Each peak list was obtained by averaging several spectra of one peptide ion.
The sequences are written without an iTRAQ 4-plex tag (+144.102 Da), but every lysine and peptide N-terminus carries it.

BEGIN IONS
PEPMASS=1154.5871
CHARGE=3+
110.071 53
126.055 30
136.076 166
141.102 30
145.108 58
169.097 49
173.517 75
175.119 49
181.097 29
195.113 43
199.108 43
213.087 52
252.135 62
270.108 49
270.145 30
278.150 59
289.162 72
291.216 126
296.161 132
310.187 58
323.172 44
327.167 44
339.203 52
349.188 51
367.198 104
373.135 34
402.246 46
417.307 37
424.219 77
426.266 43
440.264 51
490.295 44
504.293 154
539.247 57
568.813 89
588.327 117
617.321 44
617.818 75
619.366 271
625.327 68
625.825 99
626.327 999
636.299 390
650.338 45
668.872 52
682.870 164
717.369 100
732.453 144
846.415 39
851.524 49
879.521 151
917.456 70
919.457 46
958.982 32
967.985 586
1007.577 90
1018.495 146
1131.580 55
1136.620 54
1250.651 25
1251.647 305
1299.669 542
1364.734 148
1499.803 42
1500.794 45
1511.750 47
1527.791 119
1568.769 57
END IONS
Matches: {"KSDLFQEDLYPPTAGPDPALTAEEWLGGR": 0.99}
Elemental formula: C151[13C]6H237N37[15N]2O49
Calculated monoisotopic mass: 3460.7394 Da
Intensity explained: 84%
Marked peaks: [(175.119, "y1+ +R"), (289.162, "y3+ +GG"), (402.246, "y4+ +L"), (588.327, "y5+ +W"), (717.369, "y6+ +E"), (846.415, "y7+ +E"), (917.456, "y8+ +A"), (1018.495, "y9+ +T"), (1131.580, "y10+ +L"), (1299.669, "y12+ +PA"), (650.338, "y12++"), (1511.750, "y14+ +PD"), (1568.769, "y15+ +G"), (919.457, "y18++ +PTA"), (967.985, "y19++ +P"), (417.307, "b1+ +K"), (619.366, "b3+ +SD"), (310.187, "b3++"), (732.453, "b4+ +L"), (879.521, "b5+ +F"), (440.264, "b5++"), (1007.577, "b6+ +Q"), (504.293, "b6++"), (1136.620, "b7+ +E"), (568.813, "b7++"), (1251.647, "b8+ +D"), (626.327, "b8++"), (1364.734, "b9+ +L"), (682.870, "b9++"), (1527.791, "b10+ +Y"), (958.982, "y19-H2O++"), (617.321, "b8-H2O++"), (617.818, "b8-NH3++"), (851.524, "a5+"), (1499.803, "a10+"), (141.102, "int. PA-CO"), (169.097, "int. PA"), (181.097, "int. PT-H2O"), (195.113, "int. PP"), (199.108, "int. PT"), (213.087, "int. PD"), (252.135, "int. PTA-H2O"), (270.108, "int. GPD"), (270.145, "int. PTA"), (278.150, "int. PPT-H2O"), (296.161, "int. PPT"), (327.167, "int. PTAG"), (367.198, "int. PPTA"), (373.135, "int. QED"), (424.219, "int. PPTAG"), (539.247, "int. PTAGPD"), (136.076, "Y immonium"), (145.108, "whole tag"), (1500.794, "a10+ iso1")]

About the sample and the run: Organism of origin: Plasmodium falciparum. Fragmentation was carried out by HCD.